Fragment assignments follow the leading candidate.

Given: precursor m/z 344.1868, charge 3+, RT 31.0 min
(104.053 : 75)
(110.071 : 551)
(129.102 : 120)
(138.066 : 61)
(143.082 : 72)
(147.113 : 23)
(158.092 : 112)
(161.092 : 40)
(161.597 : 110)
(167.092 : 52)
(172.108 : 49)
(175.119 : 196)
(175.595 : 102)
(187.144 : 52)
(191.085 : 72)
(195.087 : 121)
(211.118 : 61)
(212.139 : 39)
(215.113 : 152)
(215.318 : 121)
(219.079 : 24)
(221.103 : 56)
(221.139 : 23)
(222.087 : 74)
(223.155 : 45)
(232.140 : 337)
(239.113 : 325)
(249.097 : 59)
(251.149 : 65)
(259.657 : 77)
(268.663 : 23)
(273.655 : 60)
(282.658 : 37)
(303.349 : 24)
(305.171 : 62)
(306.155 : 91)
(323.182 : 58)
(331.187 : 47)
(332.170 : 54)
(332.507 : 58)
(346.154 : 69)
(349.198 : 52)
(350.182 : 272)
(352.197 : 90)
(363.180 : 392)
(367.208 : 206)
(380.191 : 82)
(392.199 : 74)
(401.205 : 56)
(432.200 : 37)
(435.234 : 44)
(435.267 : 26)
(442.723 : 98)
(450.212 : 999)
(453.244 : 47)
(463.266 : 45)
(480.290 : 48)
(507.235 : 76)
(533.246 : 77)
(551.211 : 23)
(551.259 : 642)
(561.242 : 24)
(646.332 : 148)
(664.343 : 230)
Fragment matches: y1 +R at 175.12, y2 +G at 232.14, y3 +M at 363.18, y4 +S at 450.21, y5 +T at 551.26, y6 +L at 664.34, y7++ +H at 401.21, b3 +KTH at 367.21, b4 +L at 480.29, y1-NH3 at 158.09, y2-NH3 at 215.11, y3-NH3 at 346.15, y4-H2O at 432.20, y5-H2O at 533.25, y6-H2O at 646.33, y7-H2O++ at 392.20, y8-H2O++ at 442.72, b2-H2O at 212.14, b3-H2O at 349.20, b3-NH3 at 350.18, b3-NH3++ at 175.60, b4-NH3 at 463.27, b5-NH3++ at 282.66, internal SM-CO at 191.09, internal TH-CO at 211.12, internal SM at 219.08, internal TH-H2O at 221.10, internal HL-CO at 223.16, internal TH at 239.11, internal HL at 251.15, internal THL at 352.20, internal THLT at 453.24, M immonium at 104.05, H immonium at 110.07
Proposed peptide: KTHLTSMGR (confident)
PTMs: none
Elemental formula: C42H75N15O13S
Precursor error: -0.4 ppm
Intensity explained: 76%
Backbone bonds with an ion: 7 of 8
Order taken from the database: K1-T2

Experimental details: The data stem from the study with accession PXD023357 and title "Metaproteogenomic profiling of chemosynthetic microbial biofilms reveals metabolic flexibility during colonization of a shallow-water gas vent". Recorded for this sample: organism: microbial mat metagenome (Epsilon- and Gammaproteobacteria); material: filamentous microbial biofilm; setting: shallow-water marine gas vent, about 3 m depth; extract: total protein, Laemmli buffer and urea, in-gel trypsin digest; method: label-free nanoLC-MS/MS, C18, Q Exactive HF, data-dependent acquisition. Protease for the digest: trypsin.